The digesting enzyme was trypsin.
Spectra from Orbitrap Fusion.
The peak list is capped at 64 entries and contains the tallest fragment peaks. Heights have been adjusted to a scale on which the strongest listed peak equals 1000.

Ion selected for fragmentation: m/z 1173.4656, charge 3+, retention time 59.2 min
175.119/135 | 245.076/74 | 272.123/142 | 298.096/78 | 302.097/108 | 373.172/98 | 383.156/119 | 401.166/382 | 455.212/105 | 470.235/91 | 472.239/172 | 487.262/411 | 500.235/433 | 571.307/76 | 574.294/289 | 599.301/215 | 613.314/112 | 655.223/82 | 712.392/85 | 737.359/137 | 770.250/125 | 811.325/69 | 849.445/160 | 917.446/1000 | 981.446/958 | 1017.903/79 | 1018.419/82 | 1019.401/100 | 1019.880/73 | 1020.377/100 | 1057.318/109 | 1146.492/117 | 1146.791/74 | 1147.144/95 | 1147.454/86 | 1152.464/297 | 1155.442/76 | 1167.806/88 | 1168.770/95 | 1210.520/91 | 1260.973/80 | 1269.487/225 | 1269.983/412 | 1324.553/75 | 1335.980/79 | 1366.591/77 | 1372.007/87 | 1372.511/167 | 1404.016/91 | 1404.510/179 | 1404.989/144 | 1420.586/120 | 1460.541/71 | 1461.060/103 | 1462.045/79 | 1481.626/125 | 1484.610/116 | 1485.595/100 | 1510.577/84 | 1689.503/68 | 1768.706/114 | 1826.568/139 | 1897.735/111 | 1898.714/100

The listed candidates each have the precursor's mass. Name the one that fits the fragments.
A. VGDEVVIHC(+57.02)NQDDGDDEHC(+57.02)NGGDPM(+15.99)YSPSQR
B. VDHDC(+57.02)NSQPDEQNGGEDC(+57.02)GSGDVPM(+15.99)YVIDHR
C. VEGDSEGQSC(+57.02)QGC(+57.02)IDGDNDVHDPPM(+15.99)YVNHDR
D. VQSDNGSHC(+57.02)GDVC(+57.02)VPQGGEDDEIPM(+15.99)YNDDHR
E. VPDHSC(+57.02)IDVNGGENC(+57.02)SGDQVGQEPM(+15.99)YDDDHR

A. Matched b and y ions: 24 for A, 1 for B, 2 for C, 2 for D and 1 for E.

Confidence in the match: 99%
Marked peaks: [(917.45, "y8-CH4SO"), (981.45, "y8"), (500.24, "b5"), (1269.98, "b23^2+ isotope"), (487.26, "y4"), (401.17, "b4"), (574.29, "y5"), (1269.49, "b23^2+"), (599.30, "b6"), (1404.51, "y24^2+ isotope"), (472.24, "a5"), (1372.51, "y24-CH4SO^2+ isotope"), (849.45, "b8"), (272.12, "b3"), (737.36, "y6"), (175.12, "y1"), (1481.63, "b13"), (1420.59, "y13-CH4SO"), (383.16, "b4-H2O"), (1484.61, "y13"), (1768.71, "b16"), (1897.74, "b17"), (302.10, "int(GDE)"), (1019.40, "y18^2+"), (373.17, "a4"), (470.24, "y4-NH3"), (1404.02, "y24^2+"), (1210.52, "y11"), (1167.81, "prec-NH3^3+"), (1372.01, "y24-CH4SO^2+"), (712.39, "b7"), (1260.97, "b23-NH3^2+"), (1017.90, "b18^2+"), (298.10, "int(HC(+57.02))"), (1366.59, "b12"), (571.31, "a6"), (1324.55, "y12"), (245.08, "int(DE)"), (1460.54, "y25^2+"), (811.33, "y14^2+")]